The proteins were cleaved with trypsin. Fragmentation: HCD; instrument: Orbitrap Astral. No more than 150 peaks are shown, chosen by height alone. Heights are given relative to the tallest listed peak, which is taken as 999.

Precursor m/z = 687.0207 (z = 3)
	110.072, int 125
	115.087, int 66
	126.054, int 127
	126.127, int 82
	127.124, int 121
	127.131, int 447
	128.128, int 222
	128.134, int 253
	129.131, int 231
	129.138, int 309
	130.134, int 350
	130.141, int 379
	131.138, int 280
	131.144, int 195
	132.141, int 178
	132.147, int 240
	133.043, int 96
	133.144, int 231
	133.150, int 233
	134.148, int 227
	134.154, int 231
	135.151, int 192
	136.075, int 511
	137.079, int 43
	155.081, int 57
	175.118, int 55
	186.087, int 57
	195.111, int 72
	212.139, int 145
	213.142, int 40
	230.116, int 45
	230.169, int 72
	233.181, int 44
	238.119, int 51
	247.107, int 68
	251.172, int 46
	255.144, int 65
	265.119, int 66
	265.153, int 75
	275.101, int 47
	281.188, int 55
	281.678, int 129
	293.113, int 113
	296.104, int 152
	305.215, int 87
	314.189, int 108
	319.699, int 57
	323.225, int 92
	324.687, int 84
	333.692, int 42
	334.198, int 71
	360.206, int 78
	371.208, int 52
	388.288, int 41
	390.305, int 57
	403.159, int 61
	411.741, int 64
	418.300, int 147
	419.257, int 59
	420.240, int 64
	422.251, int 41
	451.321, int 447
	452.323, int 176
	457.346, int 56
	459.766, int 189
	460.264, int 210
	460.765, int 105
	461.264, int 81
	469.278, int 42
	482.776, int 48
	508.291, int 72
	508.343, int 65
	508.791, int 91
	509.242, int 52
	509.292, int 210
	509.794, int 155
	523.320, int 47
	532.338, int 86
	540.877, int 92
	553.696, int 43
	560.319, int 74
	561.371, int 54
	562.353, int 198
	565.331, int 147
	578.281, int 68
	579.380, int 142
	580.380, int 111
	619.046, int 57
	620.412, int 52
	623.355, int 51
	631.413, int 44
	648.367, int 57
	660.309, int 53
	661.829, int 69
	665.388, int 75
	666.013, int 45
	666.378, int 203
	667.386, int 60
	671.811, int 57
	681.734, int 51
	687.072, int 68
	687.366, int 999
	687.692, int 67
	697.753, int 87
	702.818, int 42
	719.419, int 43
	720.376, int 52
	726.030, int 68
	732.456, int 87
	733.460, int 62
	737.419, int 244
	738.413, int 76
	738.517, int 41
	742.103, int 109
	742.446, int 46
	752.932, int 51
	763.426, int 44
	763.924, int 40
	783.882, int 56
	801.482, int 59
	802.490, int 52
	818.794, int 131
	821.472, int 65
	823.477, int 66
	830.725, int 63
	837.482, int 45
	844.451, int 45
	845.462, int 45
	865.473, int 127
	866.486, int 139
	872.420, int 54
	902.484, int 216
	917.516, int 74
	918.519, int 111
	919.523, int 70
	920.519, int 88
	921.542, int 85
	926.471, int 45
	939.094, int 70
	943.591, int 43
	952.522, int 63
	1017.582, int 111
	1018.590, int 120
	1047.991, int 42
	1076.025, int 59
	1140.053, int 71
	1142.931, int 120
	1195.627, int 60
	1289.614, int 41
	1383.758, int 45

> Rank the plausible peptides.
[+304.2071]-IM[+15.9949]TAQYEC[+57.0215]YQK[+304.2071]
Certainty: 0.99
Also possible: -

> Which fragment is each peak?
126.127 reporter; 127.124 reporter; 127.131 reporter; 128.128 reporter; 128.134 reporter; 129.131 reporter; 129.138 reporter; 130.134 reporter; 130.141 reporter; 131.138 reporter; 131.144 reporter; 132.141 reporter; 132.147 reporter; 133.043 imm(C(cam)); 133.144 reporter; 133.150 reporter; 134.148 reporter; 134.154 reporter; 135.151 reporter; 136.075 imm(Y); 137.079 imm(Y) iso1; 281.678 y2-NH3²⁺; 305.215 intact tag; 390.305 a1; 418.300 b1; 451.321 y1; 452.323 y1 iso1; 561.371 y2-H2O; 562.353 y2-NH3; 565.331 b2; 579.380 y2; 580.380 y2 iso1; 648.367 b3-H2O; 661.829 y7²⁺; 666.378 b3; 667.386 b3 iso1; 719.419 b4-H2O; 737.419 b4; 801.482 b5-CH4SO; 802.490 b5-CH4SO iso1; 837.482 a5; 865.473 b5; 902.484 y4

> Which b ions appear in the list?
b1, b2, b3, b4 and b5.

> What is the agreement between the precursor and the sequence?
The error is -0.4 ppm, given a calculated m/z of 687.0210.

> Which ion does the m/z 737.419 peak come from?
The m/z 737.419 peak is b4, meaning the first 4 residues (IMTA), charge 1+.